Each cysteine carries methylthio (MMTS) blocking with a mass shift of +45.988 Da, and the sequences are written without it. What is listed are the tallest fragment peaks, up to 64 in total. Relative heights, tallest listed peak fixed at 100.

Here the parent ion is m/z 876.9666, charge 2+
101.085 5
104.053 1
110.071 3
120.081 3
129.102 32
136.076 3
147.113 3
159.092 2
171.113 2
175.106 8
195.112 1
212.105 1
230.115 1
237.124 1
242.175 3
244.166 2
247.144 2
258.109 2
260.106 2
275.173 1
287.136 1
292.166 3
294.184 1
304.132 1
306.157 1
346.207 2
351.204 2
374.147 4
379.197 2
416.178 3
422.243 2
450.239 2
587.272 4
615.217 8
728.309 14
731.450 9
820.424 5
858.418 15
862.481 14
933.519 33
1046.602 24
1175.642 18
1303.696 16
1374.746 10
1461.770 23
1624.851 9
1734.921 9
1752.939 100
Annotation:
y7: 731.450
y8: 862.481
y9: 933.519
y10: 1046.602
y11: 1175.642
y12: 1303.696
y13: 1374.746
y14: 1461.770
y15: 1624.851
b2: 292.166
b3: 379.197
b4: 450.239
b7: 820.424
a3: 351.204
a4: 422.243
parent: 1752.939
internal QE-28: 230.115
internal QE: 258.109
internal SAQ: 287.136
internal MAT: 304.132
internal SAQE: 416.178
imm(M): 104.053
imm(Y): 136.076
Hits:
1. KYSAQEIAMATVTALR, probability 99%
Modifications: none
Molecular formula: C76H129N21O24S
Calculated monoisotopic mass: 1751.9240 Da
Precursor mass error: -3.1 ppm
Explained intensity: 69%
Bonds covered: 9 of 15
Source protein: Fructose-bisphosphate aldolase (Q76BE0)
Position in protein: 210-225
Measured neutral mass: 1751.919 Da
Residues the ladder does not order: A10-R16

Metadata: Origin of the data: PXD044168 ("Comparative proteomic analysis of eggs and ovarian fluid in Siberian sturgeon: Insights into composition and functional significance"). Source species: Acipenser baerii. The proteins underwent trypsin digestion. Which instrument? Orbitrap Exploris 480.